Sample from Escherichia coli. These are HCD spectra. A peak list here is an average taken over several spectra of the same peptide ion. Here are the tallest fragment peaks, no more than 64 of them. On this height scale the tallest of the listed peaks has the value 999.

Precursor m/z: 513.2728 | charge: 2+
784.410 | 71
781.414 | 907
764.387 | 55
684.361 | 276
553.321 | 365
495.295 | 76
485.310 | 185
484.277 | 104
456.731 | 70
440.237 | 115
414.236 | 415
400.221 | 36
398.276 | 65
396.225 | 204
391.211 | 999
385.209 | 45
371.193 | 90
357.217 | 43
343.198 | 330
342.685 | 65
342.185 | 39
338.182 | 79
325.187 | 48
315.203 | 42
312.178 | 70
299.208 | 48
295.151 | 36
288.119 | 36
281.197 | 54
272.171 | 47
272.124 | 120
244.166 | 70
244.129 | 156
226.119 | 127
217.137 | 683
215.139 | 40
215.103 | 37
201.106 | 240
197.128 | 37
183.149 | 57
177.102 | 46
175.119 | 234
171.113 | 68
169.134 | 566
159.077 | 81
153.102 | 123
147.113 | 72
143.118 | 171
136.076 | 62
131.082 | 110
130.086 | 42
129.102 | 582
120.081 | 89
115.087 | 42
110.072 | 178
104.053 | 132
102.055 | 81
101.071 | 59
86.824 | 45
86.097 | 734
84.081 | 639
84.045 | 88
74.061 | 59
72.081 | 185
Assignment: IMPMLQHR
Match confidence: 99%
PTMs: none; Molecular formula: C44H76N14O10S2; Intensity explained: 46%; Cleavages seen: 7 of 7; Protein match: Dipeptidyl carboxypeptidase (dcp, P24171); Residues: 670-677; Order not shown by the fragments: none
Interpreted peaks:
* 391.21 = y6(2+)
* 781.41 = y6
* 86.10 = immonium L/I
* 217.14 = a2
* 553.32 = y4
* 684.36 = y5
* 175.12 = y1
* 110.07 = immonium H
* 104.05 = immonium M
* 440.24 = y3
* 84.05 = immonium Q-17
* 312.18 = y2
* 456.73 = y7(2+)
* 342.69 = y5(2+)
* 101.07 = immonium Q
* 764.39 = y6-17
* 342.19 = b3
* 295.15 = y2-17